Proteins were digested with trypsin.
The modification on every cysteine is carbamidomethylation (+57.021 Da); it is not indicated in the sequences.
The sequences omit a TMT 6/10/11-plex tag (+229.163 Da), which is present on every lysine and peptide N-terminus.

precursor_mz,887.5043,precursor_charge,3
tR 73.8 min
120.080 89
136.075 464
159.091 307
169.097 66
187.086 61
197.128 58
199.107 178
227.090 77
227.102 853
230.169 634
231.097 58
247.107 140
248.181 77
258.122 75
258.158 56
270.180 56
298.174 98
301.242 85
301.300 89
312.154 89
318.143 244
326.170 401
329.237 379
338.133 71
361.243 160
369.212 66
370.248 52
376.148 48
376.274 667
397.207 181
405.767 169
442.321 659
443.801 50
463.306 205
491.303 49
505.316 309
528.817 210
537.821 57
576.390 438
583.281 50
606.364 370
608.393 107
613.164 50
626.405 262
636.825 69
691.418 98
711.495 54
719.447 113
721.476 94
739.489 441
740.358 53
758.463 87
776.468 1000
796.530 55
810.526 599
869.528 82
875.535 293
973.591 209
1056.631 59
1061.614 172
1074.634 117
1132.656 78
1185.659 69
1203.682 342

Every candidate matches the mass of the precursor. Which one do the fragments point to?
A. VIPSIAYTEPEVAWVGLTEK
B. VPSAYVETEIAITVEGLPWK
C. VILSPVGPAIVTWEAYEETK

VIPSIAYTEPEVAWVGLTEK, listed as A. b and y ions matched in the spectrum: 16 for A, 2 for B and 5 for C.

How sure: near certain
Ion assignments: {"136.08": "immonium Y", "159.09": "immonium W", "199.11": "int EP-28", "227.10": "int EP", "230.17": "tag ion", "231.10": "int TE", "258.12": "int AW", "270.18": "int VGL", "298.17": "int IPS", "301.24": "a1", "326.17": "int PEV", "329.24": "b1", "369.21": "int PSIA", "376.27": "y1", "397.21": "int PEVA", "442.32": "b2", "505.32": "y2", "583.28": "int PEVAW", "606.36": "y3", "608.39": "b4-18", "626.41": "b4", "711.50": "a5", "719.45": "y4", "721.48": "b5-18", "739.49": "b5", "758.46": "y5-18", "776.47": "y5", "810.53": "b6", "875.54": "y6", "973.59": "b7", "1056.63": "b8-18", "1061.61": "y7", "1074.63": "b8", "1132.66": "y8", "1185.66": "b9-18", "1203.68": "b9"}